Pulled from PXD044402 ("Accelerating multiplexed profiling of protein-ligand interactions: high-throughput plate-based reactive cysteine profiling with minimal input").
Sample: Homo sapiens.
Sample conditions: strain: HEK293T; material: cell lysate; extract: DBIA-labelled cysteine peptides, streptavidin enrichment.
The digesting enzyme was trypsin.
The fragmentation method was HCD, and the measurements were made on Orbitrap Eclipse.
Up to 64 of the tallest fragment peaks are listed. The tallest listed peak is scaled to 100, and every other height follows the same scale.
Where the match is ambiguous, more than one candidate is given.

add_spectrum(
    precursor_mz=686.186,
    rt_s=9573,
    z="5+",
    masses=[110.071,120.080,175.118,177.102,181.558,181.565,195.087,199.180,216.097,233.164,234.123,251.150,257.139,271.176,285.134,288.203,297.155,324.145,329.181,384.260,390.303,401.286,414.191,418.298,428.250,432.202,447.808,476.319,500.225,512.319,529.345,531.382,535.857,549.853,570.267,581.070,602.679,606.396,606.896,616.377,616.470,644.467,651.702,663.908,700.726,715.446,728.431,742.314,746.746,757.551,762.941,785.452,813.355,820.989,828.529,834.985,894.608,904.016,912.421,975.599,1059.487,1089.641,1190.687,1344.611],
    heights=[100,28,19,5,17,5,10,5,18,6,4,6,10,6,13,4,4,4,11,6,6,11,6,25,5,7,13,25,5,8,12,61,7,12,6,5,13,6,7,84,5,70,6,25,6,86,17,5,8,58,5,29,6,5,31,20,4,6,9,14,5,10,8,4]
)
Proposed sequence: [+304.2071]-LLILHGFLDENVHFFHTNFLVSQLIR - 99%
Chemical formula: C157[13C]7H249N39[15N]2O39
Bond coverage: 25 of 25
Neutral mass: 3425.894 Da
Order taken from the database: none
Annotation: 110.071 imm(H), 120.080 imm(F), 175.118 y1, 195.087 int. HG, 216.097 int. TN, 251.150 int. LH, 257.139 int. HF-CO, 271.176 y2-NH3, 285.134 int. HF, 288.203 y2, 329.181 int. SQL, 384.260 y3-NH3, 390.303 a1, 401.286 y3, 418.298 b1, 428.250 int. LVSQ, 432.202 int. HFF, 447.808 b5 2+, 476.319 b6 2+, 500.225 int. FHTN, 512.319 y4-NH3, 529.345 y4, 531.382 b2, 549.853 b7 2+, 602.679 b13 3+, 606.396 b8 2+, 606.896 b8 2+ isotope, 616.377 y5, 616.470 a3, 644.467 b3, 651.702 b14 3+, 663.908 b9 2+, 700.726 b15 3+, 715.446 y6, 728.431 b10 2+, 757.551 b4, 785.452 b11 2+, 828.529 y7, 834.985 b12 2+, 894.608 b5, 975.599 y8, 1089.641 y9, 1190.687 y10